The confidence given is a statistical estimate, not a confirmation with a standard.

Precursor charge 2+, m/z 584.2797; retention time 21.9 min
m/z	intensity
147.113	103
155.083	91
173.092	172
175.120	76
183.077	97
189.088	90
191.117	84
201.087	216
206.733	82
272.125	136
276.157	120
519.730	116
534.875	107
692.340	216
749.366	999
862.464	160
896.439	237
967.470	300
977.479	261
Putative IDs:
* EAAFGSVETEK (confident)
Modifications: none; Theoretical neutral mass: 1166.5455 Da; Explained intensity: 71%; Bond coverage: 6 of 10; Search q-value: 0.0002; Measured neutral mass: 1166.545 Da
Marked peaks:
147.113	103	y1
155.083	91	?
173.092	172	a2
175.120	76	?
183.077	97	b2-H2O
189.088	90	?
191.117	84	?
201.087	216	b2
206.733	82	?
272.125	136	b3
276.157	120	y2
519.730	116	?
534.875	107	?
692.340	216	y6
749.366	999	y7
862.464	160	?
896.439	237	y8
967.470	300	y9
977.479	261	?

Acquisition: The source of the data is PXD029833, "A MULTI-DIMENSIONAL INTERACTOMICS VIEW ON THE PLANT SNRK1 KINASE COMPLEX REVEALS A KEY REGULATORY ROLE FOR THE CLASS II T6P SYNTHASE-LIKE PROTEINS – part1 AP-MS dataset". The sample derives from Arabidopsis thaliana. Proteolysis was carried out with trypsin.